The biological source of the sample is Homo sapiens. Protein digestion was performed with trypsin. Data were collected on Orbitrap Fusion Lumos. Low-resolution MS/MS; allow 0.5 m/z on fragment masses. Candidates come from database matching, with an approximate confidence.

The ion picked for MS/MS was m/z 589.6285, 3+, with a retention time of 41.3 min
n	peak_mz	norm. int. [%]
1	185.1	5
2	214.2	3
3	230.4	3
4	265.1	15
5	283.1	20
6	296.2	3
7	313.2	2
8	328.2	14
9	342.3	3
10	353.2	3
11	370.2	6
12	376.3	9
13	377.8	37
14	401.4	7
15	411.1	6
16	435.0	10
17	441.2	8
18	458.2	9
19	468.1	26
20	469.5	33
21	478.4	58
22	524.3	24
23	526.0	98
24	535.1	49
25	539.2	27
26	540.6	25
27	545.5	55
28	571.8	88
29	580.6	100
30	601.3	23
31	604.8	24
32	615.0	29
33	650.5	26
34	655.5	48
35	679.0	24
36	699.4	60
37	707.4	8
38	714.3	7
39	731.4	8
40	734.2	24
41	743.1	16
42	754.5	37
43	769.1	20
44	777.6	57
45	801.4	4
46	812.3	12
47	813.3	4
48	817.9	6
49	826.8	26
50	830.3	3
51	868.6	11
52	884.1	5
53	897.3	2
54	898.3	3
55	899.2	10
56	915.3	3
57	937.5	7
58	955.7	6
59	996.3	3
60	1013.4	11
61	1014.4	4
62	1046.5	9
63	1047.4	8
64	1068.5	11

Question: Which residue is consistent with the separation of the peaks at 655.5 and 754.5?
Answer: Observed 99.0, residue mass 99.1, matched to valine (V).

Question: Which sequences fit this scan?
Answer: [TMT6plex]-LQALVNSLC[Carbamidomethyl]AGQS[Phospho]P (0.99)

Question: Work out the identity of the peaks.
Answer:
185.1,y2-H3PO4
265.1,y2-H2O
283.1,y2
313.2,y3-H3PO4
328.2,b4++
370.2,y4-H3PO4
377.8,b5++
411.1,y3
435.0,b6++
441.2,y5-H3PO4
468.1,y4
469.5,b7-H2O++
478.4,b7++
524.3,b3-H2O
526.0,b8-H2O++
535.1,b8++
539.2,y5
601.3,y6-H3PO4
615.0,b9++
650.5,b10++
655.5,b4
679.0,b11++
714.3,y7-H3PO4
743.1,b12++
754.5,b5
777.6,b13-H3PO4++
801.4,y8-H3PO4
812.3,y7
813.3,y7 isotope
826.8,b13++
868.6,b6
899.2,y8
937.5,b7-H2O
955.7,b7
996.3,y9-NH3
1013.4,y9